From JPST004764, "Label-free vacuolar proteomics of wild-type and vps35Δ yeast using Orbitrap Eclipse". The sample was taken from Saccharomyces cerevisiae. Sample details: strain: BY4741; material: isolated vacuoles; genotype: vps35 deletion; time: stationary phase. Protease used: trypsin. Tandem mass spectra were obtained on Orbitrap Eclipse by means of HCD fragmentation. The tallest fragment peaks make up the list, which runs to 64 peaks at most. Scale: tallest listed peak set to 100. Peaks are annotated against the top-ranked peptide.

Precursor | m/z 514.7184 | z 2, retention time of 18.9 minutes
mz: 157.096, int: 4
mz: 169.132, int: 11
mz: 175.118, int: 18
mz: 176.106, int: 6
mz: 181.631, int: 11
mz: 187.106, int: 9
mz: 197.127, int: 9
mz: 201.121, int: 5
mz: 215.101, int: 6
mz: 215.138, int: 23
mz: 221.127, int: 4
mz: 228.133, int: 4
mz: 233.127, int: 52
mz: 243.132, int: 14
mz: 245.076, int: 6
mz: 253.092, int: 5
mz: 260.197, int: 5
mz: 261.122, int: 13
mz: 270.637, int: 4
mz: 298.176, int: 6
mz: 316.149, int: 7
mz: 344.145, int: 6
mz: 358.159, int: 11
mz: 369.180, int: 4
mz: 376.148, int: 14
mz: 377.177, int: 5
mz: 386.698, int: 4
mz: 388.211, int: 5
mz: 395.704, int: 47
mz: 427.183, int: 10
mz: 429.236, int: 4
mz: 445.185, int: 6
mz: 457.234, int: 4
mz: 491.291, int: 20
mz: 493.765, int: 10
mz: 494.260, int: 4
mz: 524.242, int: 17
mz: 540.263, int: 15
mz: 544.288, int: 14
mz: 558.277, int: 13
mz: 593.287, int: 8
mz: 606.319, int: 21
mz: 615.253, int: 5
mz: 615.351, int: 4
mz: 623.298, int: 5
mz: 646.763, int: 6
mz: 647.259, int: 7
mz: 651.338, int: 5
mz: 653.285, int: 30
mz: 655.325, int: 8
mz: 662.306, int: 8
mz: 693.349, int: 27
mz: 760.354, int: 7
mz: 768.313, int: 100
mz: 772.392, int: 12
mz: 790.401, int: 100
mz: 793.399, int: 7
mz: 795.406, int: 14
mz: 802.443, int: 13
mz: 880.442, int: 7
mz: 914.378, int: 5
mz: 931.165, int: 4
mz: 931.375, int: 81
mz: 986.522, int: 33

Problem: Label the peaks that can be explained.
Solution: 175.118 [y1 +R] | 377.177 [y3 +SD] | 524.242 [y4 +F] | 653.285 [y5 +E] | 768.313 [y6 +D] | 931.375 [y7 +Y] | 261.122 [b2 +PY] | 376.148 [b3 +D] | 233.127 [a2]

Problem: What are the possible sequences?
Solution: PYDEFSDR
Posterior probability: 99%
Not ruled out: none

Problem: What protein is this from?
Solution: ATP-dependent bile acid permease (YBT1, P32386), residues 1478 to 1485.

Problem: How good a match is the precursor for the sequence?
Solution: Theoretical m/z 514.7196; mass error -2.4 ppm.

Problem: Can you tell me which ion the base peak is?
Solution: The m/z 768.313 peak is y6, meaning the last 6 residues (DEFSDR), charge 1+.